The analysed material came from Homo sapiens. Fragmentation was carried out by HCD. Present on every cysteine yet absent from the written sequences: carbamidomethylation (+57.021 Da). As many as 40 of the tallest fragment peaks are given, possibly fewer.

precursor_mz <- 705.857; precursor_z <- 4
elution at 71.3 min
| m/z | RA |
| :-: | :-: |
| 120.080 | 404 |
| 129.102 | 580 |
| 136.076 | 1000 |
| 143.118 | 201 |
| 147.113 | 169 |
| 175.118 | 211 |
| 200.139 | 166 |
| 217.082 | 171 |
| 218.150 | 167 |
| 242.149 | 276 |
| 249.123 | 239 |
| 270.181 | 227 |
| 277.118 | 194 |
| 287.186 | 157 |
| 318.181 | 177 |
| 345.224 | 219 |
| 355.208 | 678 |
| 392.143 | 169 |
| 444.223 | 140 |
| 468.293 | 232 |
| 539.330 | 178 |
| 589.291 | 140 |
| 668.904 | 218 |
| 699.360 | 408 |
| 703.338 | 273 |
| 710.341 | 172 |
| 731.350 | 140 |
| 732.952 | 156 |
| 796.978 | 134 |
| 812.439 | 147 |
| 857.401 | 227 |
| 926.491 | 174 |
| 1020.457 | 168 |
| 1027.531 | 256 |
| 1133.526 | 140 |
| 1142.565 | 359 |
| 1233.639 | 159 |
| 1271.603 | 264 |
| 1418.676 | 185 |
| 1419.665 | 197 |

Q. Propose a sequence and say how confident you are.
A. GALQEASEAYLVGLFEDTNLCAIHAK
Posterior probability: 99%

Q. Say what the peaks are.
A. 136.076 (immonium Y) | 355.208 (y3) | 129.102 (y1-H2O) | 699.360 (y6) | 120.080 (immonium F) | 1142.565 (y10) | 242.149 (b3) | 1271.603 (y11) | 1027.531 (y9) | 249.123 (internal FE-CO) | 468.293 (y4) | 857.401 (b9) | 270.181 (internal LVG) | 277.118 (internal FE) | 1418.676 (y12) | 539.330 (y5) | 318.181 (internal GLF) | 926.491 (y8) | 217.082 (internal SE) | 147.113 (y1) | 392.143 (internal FED) | 1020.457 (b10) | 218.150 (y2) | 200.139 (y2-H2O) | 812.439 (y7)

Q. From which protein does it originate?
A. Histone H3.3 (H3-3A, P84243), residues 91 to 116.